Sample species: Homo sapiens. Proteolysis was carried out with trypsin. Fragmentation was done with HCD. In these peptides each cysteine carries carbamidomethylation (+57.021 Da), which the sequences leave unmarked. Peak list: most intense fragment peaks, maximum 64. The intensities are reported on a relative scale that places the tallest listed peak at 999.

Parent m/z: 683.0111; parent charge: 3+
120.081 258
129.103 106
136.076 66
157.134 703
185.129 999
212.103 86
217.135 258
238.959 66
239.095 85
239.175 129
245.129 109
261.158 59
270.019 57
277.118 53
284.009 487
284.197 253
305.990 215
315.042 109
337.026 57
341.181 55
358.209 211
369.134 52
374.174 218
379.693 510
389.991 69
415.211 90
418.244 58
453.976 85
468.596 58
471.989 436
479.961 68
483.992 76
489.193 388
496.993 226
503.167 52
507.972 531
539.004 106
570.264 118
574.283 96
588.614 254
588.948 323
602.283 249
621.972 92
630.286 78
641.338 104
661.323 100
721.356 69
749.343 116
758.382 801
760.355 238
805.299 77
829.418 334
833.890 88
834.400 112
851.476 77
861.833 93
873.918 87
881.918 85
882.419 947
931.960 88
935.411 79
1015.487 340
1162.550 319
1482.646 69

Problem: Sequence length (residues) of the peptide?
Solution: 19 residues in total.

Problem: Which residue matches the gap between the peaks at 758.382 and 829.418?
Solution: That is a gap of 71.036, so it matches alanine (A) (residue mass 71.037).

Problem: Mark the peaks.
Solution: 418.24 = y3 +RDK, 661.32 = y6 +GGE, 758.38 = y7 +P, 379.69 = y7++, 829.42 = y8 +A, 415.21 = y8++, 1015.49 = y10 +GQ(deam), 1162.55 = y11 +F, 760.36 = y14++ +EDL, 833.89 = y15++ +F, 882.42 = y16++ +P, 588.61 = y16+++, 931.96 = y17++ +V, 185.13 = b2 +AL, 284.20 = b3 +V, 129.10 = y1-H2O, 157.13 = a2, 212.10 = internal PGG, 217.14 = internal PF-CO, 245.13 = internal PF, 261.16 = internal LF, 277.12 = internal FE, 374.17 = internal PFE, 602.28 = internal PFEDL, 120.08 = immonium F, 588.95 = y16+++ M+1

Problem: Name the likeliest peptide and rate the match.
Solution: ALVPFEDLFGQ(deam)APGGERDK (confident)